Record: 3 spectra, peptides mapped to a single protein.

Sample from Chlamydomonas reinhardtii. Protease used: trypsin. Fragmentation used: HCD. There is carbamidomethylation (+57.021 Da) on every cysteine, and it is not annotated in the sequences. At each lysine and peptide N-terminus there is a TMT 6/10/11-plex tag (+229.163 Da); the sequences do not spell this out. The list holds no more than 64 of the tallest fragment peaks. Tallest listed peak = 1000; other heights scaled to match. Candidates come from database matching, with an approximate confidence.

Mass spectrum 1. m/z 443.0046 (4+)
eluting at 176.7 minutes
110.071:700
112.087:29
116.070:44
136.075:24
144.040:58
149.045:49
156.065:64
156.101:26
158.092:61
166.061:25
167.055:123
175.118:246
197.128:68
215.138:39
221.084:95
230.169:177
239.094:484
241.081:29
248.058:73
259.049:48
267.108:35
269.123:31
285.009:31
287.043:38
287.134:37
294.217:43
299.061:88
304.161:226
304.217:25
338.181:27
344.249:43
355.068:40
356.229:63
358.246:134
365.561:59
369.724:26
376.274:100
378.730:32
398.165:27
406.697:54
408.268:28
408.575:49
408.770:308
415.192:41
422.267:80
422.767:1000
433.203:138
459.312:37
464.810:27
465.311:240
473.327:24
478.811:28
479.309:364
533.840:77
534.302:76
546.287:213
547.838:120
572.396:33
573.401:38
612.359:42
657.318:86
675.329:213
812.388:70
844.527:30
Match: KQEIHEIEER, 99%
Peak annotations:
mz,ion
110.071,immonium H
112.087,immonium R-NH3
158.092,y_1-NH3
175.118,y_1
230.169,intact tag
267.108,int. HE
287.134,y_2-NH3
294.217,b_1++
304.161,y_2
358.246,b_2++
365.561,b_5+++
406.697,y_6++
408.575,b_6+++
415.192,y_3-H2O
422.767,b_3++
433.203,y_3
479.309,b_4++
546.287,y_4
547.838,b_5++
612.359,b_6++
657.318,y_5-H2O
675.329,y_5
812.388,y_6
844.527,b_3

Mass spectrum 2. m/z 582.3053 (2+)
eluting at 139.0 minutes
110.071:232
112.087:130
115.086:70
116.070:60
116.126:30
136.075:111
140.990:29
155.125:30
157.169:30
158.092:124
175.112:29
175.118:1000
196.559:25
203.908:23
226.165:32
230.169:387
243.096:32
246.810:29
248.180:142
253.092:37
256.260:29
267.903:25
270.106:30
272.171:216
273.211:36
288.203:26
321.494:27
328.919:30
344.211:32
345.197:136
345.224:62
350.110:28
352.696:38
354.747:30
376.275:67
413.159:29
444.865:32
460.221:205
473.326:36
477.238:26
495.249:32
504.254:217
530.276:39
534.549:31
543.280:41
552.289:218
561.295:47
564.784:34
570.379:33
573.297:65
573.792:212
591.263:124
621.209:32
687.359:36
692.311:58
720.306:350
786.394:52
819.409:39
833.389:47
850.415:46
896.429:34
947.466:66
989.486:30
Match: DDMELRR, 95%
Peak annotations:
mz,ion
112.087,immonium R-NH3
158.092,y_1-NH3
175.118,y_1
230.169,intact tag
345.197,b_1
352.696,y_5++
460.221,b_2
495.249,b_6++
530.276,int. MELR
573.297,precursor-H2O++
573.792,precursor-NH3++
591.263,b_3
687.359,y_5-NH3
692.311,a_4
720.306,b_4
819.409,y_6
833.389,b_5
989.486,b_6

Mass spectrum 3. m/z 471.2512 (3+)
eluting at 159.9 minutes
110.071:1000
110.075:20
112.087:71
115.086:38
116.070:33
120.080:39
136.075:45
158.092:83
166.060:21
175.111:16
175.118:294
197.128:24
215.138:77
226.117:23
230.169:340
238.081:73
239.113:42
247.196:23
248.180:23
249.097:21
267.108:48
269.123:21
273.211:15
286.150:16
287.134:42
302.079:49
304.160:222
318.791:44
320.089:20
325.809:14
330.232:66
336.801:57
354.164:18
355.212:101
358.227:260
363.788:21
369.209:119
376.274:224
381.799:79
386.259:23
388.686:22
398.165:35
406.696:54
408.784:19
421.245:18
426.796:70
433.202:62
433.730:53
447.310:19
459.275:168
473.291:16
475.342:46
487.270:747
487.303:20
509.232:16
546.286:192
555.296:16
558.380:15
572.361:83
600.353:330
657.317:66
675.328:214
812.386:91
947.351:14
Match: QEIHEIEER, 99%
Peak annotations:
mz,ion
110.071,immonium H
112.087,immonium R-NH3
158.092,y_1-NH3
175.118,y_1
230.169,intact tag
239.113,int. HE-CO
249.097,int. HE-H2O
267.108,int. HE
286.150,y_2-H2O
287.134,y_2-NH3
304.160,y_2
330.232,a_1
358.227,b_1
369.209,b_4++
406.696,y_6++
433.202,y_3
433.730,b_5++
459.275,a_2
487.270,b_2
509.232,int. EIHE
546.286,y_4
572.361,a_3
600.353,b_3
657.317,y_5-H2O
675.328,y_5
812.386,y_6

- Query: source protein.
  Dynein regulatory complex subunit 4 (DRC4, Q7XJ96).

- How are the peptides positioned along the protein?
  DDMELRR (197-203), KQEIHEIEER (204-213), QEIHEIEER (205-213).

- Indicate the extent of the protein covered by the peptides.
  Residues covered: 17; residues in the protein: 471; coverage: 4%.